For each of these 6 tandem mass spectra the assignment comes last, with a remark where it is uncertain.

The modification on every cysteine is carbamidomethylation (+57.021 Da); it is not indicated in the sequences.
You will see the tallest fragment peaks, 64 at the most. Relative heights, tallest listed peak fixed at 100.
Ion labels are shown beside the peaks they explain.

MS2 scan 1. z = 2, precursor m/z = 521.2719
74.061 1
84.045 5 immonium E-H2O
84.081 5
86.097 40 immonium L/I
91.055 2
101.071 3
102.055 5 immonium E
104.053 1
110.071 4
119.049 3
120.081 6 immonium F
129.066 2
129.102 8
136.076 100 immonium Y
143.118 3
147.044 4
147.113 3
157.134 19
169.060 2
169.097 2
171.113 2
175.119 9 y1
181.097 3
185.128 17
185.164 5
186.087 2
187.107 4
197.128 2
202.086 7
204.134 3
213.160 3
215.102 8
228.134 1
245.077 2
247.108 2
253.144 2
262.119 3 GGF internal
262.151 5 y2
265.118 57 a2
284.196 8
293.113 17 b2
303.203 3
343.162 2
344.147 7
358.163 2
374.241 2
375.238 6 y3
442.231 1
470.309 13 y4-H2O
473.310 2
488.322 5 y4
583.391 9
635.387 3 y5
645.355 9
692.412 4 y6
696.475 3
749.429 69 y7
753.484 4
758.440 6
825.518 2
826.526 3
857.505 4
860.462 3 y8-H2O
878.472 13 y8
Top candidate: YEGGFLLSR
Match probability: 0.99

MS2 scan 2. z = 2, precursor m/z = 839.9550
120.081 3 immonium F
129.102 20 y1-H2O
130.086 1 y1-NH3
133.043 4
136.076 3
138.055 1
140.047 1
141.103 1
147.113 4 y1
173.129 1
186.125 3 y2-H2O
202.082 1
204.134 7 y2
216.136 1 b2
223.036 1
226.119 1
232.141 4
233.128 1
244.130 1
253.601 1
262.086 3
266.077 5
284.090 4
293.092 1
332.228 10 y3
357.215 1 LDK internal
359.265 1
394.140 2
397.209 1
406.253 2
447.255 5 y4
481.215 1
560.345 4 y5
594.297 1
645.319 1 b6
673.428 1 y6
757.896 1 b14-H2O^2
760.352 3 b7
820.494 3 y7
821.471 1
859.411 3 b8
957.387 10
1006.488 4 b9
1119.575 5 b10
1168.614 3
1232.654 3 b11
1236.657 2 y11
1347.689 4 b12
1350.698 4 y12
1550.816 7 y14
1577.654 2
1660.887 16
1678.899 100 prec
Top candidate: KSLNSDDVFILDKGK
Match probability: 0.99

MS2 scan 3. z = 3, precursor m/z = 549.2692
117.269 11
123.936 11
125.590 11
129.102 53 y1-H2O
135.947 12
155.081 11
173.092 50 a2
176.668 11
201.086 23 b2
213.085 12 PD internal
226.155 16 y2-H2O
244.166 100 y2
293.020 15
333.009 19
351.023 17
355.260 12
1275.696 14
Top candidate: AEDVDTKTDSKPDPK
Match probability: 0.60

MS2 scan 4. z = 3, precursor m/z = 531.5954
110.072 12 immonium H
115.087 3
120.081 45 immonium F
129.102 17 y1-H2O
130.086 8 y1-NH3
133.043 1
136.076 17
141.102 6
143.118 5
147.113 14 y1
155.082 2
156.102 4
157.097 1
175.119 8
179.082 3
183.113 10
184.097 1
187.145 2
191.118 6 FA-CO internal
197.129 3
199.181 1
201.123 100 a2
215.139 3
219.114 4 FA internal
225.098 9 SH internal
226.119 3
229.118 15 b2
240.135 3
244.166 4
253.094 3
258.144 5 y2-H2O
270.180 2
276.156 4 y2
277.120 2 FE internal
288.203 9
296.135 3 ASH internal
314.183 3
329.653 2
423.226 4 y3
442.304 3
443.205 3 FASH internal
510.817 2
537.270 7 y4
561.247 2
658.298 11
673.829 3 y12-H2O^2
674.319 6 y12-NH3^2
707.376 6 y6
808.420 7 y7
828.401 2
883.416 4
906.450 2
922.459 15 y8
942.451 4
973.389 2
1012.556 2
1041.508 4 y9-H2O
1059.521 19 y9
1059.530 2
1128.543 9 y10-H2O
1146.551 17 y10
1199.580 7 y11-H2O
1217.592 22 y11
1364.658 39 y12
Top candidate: DLFASHNTGINFEK
Match probability: 0.99

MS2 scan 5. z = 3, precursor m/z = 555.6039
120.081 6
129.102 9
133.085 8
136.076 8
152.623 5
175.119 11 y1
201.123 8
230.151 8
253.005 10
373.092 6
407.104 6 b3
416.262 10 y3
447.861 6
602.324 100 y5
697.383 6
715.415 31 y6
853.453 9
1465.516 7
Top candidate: CDMTLTDLLGELQR
Match probability: 0.90

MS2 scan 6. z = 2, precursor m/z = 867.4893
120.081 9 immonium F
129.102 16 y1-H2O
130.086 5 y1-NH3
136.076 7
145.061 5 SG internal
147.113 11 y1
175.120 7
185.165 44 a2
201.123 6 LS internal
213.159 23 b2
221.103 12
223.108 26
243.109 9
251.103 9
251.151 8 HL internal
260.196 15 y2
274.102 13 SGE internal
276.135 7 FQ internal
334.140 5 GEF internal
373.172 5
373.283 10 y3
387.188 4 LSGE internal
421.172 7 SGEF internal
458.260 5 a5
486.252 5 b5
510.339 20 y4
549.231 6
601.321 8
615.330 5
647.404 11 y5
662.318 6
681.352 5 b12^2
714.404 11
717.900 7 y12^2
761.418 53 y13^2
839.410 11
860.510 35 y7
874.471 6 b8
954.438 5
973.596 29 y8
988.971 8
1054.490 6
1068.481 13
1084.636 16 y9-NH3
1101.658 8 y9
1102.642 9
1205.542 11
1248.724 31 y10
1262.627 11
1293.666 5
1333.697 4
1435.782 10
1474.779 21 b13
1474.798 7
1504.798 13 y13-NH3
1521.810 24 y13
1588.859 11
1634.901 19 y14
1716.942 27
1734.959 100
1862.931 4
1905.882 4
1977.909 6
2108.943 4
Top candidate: VLSGEFQIVNHHLLK
Match probability: 0.99

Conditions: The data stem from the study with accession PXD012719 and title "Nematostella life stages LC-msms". The biological material was derived from Nematostella vectensis. The proteins underwent trypsin digestion. What were the spectra measured on? Q Exactive. Charge deconvolution was applied to those fragments whose charge was readable.